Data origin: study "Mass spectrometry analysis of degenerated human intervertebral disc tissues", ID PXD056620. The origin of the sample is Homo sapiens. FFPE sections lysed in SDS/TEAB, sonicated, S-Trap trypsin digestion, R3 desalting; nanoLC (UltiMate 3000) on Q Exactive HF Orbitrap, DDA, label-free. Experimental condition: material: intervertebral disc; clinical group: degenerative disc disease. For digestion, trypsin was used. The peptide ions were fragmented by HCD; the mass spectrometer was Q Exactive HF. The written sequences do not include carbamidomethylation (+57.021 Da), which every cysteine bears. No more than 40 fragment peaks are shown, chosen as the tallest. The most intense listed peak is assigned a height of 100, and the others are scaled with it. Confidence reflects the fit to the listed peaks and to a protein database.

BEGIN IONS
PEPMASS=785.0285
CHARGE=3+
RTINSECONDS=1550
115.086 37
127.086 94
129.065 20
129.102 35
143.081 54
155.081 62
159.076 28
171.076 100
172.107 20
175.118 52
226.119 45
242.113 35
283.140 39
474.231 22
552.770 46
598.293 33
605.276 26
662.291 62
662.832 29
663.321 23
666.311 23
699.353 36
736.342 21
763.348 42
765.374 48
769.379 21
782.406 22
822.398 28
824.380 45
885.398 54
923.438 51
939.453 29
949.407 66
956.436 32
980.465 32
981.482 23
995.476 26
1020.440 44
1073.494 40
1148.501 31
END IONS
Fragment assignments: 175.12 [y1], 605.28 [y5], 662.29 [y6], 763.35 [y7], 949.41 [y9], 1020.44 [y10], 1148.50 [y12], 956.44 [y20++], 159.08 [b2], 824.38 [b9], 923.44 [b10], 980.47 [b11], 598.29 [y6-CH4SO], 885.40 [y9-CH4SO], 283.14 [internal GPQ]
Proposed peptides:
  TGP(ox)P(ox)GP(ox)P(ox)GVVGPQGAAGETGPM(ox)GER - 40%
  TGP(ox)P(ox)GP(ox)P(ox)GVVGPQGAAGETGP(ox)MGER - 30%
Positional isomers that this scan does not fully resolve.
Measured neutral mass: 2352.064 Da